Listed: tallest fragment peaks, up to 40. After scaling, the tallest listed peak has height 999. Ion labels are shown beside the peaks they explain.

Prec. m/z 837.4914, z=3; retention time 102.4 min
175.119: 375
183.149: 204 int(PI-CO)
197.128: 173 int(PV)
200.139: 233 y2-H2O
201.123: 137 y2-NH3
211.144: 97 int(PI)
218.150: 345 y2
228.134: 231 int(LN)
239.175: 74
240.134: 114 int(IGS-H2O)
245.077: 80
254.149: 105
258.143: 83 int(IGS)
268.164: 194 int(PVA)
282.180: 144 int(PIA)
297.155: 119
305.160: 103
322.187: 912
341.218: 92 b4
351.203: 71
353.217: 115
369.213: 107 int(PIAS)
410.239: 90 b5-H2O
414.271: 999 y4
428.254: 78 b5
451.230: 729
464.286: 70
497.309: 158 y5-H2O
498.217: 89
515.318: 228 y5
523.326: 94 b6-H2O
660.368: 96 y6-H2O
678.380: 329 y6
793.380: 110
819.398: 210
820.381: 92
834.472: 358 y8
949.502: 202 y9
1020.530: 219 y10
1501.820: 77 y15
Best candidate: GLIGSLLNIKPIASLADGVYTPVAK, probability 90%
Formula: C116H196N28O33; Mass error: +0.2 ppm; Intensity explained: 61%; Backbone bonds with an ion: 10 of 24; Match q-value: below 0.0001; Protein's organism: Priestia megaterium; Neutral mass: 2509.452 Da; Order not shown by the fragments: G1-G4, L6-K10, P11-L15, G18-V19, P22-V23, A24-K25

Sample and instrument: Source species: Priestia megaterium NBRC 15308 = ATCC 14581. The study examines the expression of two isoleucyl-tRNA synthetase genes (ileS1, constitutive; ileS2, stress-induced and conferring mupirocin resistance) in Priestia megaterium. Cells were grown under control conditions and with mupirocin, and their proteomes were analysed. Conditions of this sample: strain: NBRC 15308 (ATCC 14581). Digestion of the proteins employed trypsin. Spectra were acquired on Q Exactive.